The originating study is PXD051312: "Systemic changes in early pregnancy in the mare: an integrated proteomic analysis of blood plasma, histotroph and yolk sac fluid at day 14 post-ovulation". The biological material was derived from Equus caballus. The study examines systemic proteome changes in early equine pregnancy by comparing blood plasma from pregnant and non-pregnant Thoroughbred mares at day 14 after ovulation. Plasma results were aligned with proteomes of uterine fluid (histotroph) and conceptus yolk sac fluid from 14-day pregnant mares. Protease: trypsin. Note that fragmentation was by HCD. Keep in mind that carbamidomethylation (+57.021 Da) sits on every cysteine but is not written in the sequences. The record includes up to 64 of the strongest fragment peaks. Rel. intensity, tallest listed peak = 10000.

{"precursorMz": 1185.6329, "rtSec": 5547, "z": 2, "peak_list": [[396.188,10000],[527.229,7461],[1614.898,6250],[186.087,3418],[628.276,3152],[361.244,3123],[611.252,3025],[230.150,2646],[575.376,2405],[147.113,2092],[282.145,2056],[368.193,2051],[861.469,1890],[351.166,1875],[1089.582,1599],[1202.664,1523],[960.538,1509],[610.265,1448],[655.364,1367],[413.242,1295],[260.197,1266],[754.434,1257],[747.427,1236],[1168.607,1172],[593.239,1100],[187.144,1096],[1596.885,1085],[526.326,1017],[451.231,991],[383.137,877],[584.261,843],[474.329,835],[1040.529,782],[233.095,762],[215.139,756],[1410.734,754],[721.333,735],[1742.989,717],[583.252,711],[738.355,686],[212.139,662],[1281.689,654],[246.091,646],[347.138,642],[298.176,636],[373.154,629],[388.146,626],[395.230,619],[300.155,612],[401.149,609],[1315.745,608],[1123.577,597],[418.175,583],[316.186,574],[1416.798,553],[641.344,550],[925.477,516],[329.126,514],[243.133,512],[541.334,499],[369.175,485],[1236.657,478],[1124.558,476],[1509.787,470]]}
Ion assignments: 147.113 is y1; 186.087 is AN internal; 187.144 is TI-CO internal; 212.139 is TK-H2O internal; 215.139 is TI internal; 230.150 is TK internal; 233.095 is MT internal; 243.133 is IE internal; 246.091 is NM internal; 260.197 is y2; 282.145 is b3; 298.176 is TTI-H2O internal; 300.155 is PTT internal; 316.186 is TTI internal; 329.126 is NMT-H2O internal; 347.138 is NMT internal; 361.244 is y3; 368.193 is a4; 388.146 is NGDT internal; 396.188 is b4; 413.242 is PTTI internal; 418.175 is ANMT internal; 474.329 is y4; 526.326 is PTTII internal; 527.229 is b5; 575.376 is y5; 610.265 is b6-H2O; 611.252 is b6-NH3; 628.276 is b6; 641.344 is b12++; 655.364 is PTTIIE internal; 738.355 is b7-H2O; 747.427 is y7; 861.469 is y8; 960.538 is y9; 1089.582 is y10; 1168.607 is b11; 1202.664 is y11; 1281.689 is b12; 1315.745 is y12; 1410.734 is b13; 1416.798 is y13; 1509.787 is b14; 1596.885 is y15-H2O; 1614.898 is y15; 1742.989 is y16
Candidate: (-17.03)-QVANMTKPTTIIEVNGDTITIK, confident, 99%
Mods: cyclisation to pyroglutamate on the N-terminus
Formula: C103H176N26O35S
Mass error: +0.0 ppm
Backbone bonds with an ion: 17 of 21
From protein: Fatty acid binding protein 3 (FABP3, F6Q6W4)
Protein's organism: Equus caballus